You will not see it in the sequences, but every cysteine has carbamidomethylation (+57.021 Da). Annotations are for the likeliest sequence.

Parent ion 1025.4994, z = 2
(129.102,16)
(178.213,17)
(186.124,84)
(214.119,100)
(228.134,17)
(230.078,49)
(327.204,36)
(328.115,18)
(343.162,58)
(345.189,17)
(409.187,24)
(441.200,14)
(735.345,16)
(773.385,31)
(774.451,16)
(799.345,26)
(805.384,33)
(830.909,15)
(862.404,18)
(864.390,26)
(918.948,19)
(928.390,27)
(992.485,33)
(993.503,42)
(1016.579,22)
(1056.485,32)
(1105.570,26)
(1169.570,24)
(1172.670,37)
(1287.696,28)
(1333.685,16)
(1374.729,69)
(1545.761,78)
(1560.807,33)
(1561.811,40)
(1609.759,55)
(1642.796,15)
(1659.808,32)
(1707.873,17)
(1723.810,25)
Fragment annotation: none
Best hit: no peptide assigned

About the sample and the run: Organism: Borreliella burgdorferi. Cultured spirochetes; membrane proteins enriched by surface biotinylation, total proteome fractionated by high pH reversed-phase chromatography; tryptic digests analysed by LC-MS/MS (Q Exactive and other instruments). Sample details: run type: fraction series; strain: B31-5A4; extract: total proteome, high pH reversed-phase fractionation; fraction: fraction 2.